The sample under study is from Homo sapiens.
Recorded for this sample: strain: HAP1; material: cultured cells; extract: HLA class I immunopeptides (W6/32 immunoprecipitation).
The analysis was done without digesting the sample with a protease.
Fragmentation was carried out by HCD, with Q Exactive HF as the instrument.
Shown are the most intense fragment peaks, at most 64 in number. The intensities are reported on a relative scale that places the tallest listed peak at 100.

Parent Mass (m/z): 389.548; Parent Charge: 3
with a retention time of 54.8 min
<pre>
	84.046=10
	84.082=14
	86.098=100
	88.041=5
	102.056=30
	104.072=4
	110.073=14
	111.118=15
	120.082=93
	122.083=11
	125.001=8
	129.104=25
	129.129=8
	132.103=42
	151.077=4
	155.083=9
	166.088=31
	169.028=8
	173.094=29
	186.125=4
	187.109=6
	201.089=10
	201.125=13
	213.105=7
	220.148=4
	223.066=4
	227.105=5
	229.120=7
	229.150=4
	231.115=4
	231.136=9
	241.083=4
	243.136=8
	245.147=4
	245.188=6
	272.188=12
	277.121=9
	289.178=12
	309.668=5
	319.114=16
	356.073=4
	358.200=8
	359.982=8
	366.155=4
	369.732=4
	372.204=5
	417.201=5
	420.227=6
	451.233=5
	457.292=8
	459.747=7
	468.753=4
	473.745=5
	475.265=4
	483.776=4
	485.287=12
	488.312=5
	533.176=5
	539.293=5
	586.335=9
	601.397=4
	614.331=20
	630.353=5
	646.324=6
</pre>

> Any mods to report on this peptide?
The answer is no.

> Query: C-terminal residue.
Leucine or isoleucine [L/I].

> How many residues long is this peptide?
10 amino acid residues.

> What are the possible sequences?
AENNHIKDLL
Est. probability: 0.99
Other candidates: n/a

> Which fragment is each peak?
y1 (132.10) | y2 (245.19) | y4 (488.31) | y5 (601.40) | y6(2+) (369.73) | y8(2+) (483.78) | b2 (201.09) | y8-NH3(2+) (475.27) | y9-H2O(2+) (539.29) | a2 (173.09) | int NNH (366.16) | immonium E-H2O (84.05) | immonium K-NH3 (84.08) | immonium L/I (86.10) | immonium D (88.04) | immonium E (102.06) | immonium H (110.07)